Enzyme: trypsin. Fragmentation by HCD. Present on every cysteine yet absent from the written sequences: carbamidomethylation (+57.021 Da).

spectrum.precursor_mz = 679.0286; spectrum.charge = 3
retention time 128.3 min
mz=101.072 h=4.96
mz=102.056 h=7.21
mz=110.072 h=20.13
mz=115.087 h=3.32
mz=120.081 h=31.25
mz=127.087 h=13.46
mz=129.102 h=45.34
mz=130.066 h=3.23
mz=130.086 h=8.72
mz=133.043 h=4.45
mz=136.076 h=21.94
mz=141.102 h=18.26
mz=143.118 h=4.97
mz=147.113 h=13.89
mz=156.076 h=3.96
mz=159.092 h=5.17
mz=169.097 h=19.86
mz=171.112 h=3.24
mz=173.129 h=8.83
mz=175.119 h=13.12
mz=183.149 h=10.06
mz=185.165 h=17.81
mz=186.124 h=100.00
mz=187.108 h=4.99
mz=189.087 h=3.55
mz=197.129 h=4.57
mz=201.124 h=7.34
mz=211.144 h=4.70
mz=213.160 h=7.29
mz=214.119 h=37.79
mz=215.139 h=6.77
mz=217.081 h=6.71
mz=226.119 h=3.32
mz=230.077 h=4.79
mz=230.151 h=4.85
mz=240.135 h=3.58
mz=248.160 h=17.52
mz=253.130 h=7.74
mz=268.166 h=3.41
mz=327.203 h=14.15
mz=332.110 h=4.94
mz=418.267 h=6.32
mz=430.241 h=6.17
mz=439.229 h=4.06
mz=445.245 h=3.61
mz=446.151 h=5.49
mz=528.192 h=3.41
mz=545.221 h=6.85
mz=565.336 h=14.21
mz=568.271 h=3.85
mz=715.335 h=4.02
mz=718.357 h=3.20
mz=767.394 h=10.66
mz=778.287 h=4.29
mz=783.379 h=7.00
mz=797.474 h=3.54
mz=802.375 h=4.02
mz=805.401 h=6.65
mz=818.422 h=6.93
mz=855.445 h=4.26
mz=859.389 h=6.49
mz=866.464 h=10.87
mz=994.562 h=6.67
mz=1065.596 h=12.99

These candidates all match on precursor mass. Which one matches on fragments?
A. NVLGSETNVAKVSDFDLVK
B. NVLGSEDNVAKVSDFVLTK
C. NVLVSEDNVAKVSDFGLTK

NVLVSEDNVAKVSDFGLTK, labeled C.

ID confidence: confident, 99%
Peaks accounted for: 102.056: E immonium; 120.081: F immonium; 129.102: y1-H2O; 130.086: y1-NH3; 143.118: internal VA-CO; 147.113: y1; 169.097: internal VS-H2O; 171.112: internal VA; 185.165: internal VL-CO; 186.124: a2; 187.108: internal VS; 189.087: internal SE-CO; 197.129: internal LT-H2O; 201.124: y4-NH3 2+; 213.160: internal VL; 214.119: b2; 215.139: internal LT; 217.081: internal SE; 230.077: internal DN; 230.151: y2-H2O; 248.160: y2; 327.203: b3; 332.110: internal SED; 418.267: y4; 446.151: internal SEDN; 565.336: y5; 767.394: y7; 805.401: y15 2+; 866.464: y8; 994.562: y9; 1065.596: y10